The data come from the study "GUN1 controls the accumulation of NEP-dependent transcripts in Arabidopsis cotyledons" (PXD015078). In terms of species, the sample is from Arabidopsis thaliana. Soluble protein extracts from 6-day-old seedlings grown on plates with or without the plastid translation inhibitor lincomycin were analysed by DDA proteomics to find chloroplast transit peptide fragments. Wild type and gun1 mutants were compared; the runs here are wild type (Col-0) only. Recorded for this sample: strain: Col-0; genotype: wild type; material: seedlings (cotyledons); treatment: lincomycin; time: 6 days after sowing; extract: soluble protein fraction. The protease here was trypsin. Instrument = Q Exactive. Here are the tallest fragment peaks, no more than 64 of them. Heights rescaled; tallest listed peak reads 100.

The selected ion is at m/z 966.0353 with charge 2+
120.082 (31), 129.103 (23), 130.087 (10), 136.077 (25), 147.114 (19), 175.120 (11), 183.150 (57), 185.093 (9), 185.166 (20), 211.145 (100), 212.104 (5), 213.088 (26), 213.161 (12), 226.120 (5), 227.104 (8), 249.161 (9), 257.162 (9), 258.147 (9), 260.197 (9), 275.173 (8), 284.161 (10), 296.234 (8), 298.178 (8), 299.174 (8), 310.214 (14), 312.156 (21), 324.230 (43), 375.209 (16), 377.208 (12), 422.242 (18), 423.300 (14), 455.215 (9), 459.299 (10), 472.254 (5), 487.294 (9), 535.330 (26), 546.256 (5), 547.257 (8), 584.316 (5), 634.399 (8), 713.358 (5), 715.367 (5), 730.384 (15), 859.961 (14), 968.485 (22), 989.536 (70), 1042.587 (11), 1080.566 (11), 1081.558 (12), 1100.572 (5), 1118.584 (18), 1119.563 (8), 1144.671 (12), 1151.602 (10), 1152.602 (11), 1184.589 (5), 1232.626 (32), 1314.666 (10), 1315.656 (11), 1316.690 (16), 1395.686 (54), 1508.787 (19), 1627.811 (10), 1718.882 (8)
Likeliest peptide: VIPLIYNEPEEVLFQK 99%
Precursor error: +5.6 ppm
Intensity explained: 69%
Bonds covered: 12 of 15
Fragment annotation: imm. F (120.08), y1-H2O (129.10), y1-NH3 (130.09), imm. Y (136.08), y1 (147.11), internal IP-CO (183.15), a2 (185.17), internal IP (211.15), b2 (213.16), internal EP (227.10), y2-H2O (257.16), y2-NH3 (258.15), y2 (275.17), b3 (310.21), internal IPL (324.23), y3 (422.24), b4 (423.30), internal PEEV (455.22), internal PLIY (487.29), y4 (535.33), y5 (634.40), internal PEEVLF (715.37), internal PLIYNE (730.38), y14^2+ (859.96), y8 (989.54), y9-H2O (1100.57), y9 (1118.58), b10-NH3 (1151.60), b10-NH3 13C (1152.60), y10 (1232.63), y11 (1395.69), y12 (1508.79)